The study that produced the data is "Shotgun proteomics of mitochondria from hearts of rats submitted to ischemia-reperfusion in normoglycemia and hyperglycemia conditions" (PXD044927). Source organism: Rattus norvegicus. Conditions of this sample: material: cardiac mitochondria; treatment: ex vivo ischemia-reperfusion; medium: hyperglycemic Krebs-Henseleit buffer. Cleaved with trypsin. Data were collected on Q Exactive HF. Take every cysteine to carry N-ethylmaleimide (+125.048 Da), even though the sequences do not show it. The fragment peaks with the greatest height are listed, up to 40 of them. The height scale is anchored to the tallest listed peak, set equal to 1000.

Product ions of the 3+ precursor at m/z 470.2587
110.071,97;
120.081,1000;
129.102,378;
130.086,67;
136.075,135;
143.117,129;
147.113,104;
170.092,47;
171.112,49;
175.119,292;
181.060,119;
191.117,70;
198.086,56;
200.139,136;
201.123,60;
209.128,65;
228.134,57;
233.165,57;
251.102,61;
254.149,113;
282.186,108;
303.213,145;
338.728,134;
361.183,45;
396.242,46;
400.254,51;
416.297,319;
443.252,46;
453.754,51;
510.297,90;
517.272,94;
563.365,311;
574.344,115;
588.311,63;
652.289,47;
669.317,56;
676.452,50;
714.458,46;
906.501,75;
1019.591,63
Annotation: 120.081: imm(F), 175.119: y1+, 198.086: b2-CH4SO+, 200.139: y3-NH3++, 282.186: y4++, 303.213: y2+, 338.728: y5++, 396.242: y6++, 416.297: y3+, 453.754: y7++, 510.297: y8++, 563.365: y4+, 574.344: y9++, 669.317: b6-CH4SO+, 676.452: y5+, 906.501: y7+, 1019.591: y8+
Call: NM[Oxidation]KLDDLFLKR [very strong]
Modifications: oxidation on M2
Explained intensity: 60%
Bond coverage: 9 of 10
Observed mass: 1407.754 Da